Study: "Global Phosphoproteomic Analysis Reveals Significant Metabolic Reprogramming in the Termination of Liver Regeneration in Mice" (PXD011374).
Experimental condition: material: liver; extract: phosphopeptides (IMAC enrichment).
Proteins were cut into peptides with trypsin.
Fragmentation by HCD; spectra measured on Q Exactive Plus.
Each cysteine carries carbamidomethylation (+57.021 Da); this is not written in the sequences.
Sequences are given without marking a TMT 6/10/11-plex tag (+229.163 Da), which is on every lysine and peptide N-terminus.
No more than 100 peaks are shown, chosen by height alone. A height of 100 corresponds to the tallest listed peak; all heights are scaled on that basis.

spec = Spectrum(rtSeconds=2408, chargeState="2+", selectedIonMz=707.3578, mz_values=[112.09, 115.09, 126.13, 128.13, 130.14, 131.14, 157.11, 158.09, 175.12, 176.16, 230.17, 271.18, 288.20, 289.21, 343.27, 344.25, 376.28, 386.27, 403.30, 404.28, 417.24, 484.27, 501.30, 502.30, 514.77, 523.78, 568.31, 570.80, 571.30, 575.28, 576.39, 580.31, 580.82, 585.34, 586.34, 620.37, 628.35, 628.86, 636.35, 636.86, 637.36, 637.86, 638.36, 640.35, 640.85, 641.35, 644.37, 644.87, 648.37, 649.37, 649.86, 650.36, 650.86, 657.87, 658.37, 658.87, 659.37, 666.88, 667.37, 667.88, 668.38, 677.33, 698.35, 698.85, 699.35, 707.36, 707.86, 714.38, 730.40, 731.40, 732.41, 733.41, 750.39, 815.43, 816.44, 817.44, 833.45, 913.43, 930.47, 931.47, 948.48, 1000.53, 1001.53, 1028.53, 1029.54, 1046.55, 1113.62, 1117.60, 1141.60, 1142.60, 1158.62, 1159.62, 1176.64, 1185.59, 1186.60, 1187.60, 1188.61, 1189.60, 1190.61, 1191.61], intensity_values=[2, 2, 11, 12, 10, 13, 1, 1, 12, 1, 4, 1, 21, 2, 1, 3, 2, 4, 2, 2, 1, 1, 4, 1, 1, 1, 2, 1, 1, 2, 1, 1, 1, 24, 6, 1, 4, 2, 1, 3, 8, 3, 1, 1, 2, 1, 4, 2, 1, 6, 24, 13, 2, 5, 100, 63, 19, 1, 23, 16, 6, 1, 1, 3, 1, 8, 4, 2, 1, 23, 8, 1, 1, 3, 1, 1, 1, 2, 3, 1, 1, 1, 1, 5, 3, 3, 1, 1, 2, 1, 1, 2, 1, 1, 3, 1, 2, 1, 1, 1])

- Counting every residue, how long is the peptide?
  Its length is 9 residues.

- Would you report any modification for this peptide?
  Yes - phosphorylation on T4.

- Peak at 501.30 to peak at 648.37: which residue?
  Peak-to-peak difference 147.07; matches phenylalanine (F), residue mass 147.07.

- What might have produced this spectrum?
  RDFT(ph)PAELR
Certainty: 0.99

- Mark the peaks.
  658.37  prec-H3PO4++
658.87  prec-H3PO4++ isotope
585.34  y5
731.40  b4-H3PO4
288.20  y2
659.37  prec-H3PO4++ 2nd isotope
131.14  reporter ion
128.13  reporter ion
175.12  y1
126.13  reporter ion
130.14  reporter ion
707.36  prec++
732.41  b4-H3PO4 isotope
586.34  y5 isotope
1028.53  b7-H3PO4
386.27  b1
501.30  b2
230.17  intact tag
707.86  prec++ isotope
1029.54  b7-H3PO4 isotope
815.43  y7-H3PO4
930.47  y8-H3PO4
698.85  prec-NH3++
289.21  y2 isotope
112.09  immonium R-NH3
568.31  y5-NH3
157.11  y1-H2O
816.44  y7-H3PO4 isotope
484.27  b2-NH3
931.47  y8-H3PO4 isotope
158.09  y1-NH3
648.37  b3
417.24  y3
620.37  a3
698.35  prec-H2O++
817.44  y7-H3PO4 2nd isotope
733.41  b4-H3PO4 2nd isotope
271.18  y2-NH3
514.77  b7-H3PO4++
699.35  prec-NH3++ isotope

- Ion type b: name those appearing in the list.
  b1, b2 and b3.